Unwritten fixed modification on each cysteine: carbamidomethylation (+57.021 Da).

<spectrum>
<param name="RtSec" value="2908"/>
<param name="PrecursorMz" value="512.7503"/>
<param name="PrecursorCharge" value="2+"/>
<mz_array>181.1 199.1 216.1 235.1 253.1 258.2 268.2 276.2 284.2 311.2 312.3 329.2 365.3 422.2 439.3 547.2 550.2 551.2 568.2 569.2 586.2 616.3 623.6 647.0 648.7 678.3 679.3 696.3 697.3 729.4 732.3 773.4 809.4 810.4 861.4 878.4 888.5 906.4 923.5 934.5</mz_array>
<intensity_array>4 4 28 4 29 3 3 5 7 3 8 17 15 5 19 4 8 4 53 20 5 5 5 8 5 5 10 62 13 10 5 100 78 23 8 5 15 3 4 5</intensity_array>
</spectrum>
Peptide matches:
1) TNLQEYEK (99%)
Chemical formula: C44H69N11O17
Theoretical neutral mass: 1023.4873 Da
Precursor error: -1.2 ppm
Bond coverage: 7 of 7
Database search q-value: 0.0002
Protein's organism: Bdellovibrio bacteriovorus
Precursor neutral mass: 1023.486 Da
Ion assignments:
- b(2)-NH3, 199.1
- b(2), 216.1
- y(2)-H2O, 258.2
- y(2), 276.2
- b(3)-H2O, 311.2
- b(3)-NH3, 312.3
- b(3), 329.2
- y(3)-NH3, 422.2
- y(3), 439.3
- y(4), 568.2
- b(5), 586.2
- y(5)-H2O, 678.3
- y(5)-NH3, 679.3
- y(5), 696.3
- y(5) isotope, 697.3
- b(6)-NH3, 732.3
- y(6), 809.4
- y(6) isotope, 810.4
- b(7)-NH3, 861.4
- b(7), 878.4
- y(7)-NH3, 906.4
- y(7), 923.5

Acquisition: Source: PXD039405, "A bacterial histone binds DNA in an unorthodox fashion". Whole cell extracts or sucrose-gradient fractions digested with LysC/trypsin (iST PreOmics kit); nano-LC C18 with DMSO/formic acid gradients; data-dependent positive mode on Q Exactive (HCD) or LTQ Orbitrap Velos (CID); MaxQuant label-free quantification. Experimental condition: organism: Bdellovibrio bacteriovorus; material: cells; extract: sucrose gradient top fraction (soluble cytosolic proteins); method: LTQ Orbitrap Velos, CID, 120 min stepped gradient. Peptides were generated by digestion with trypsin. Ion dissociation was performed by CID. The fragment scans are low resolution (about ±0.5 m/z).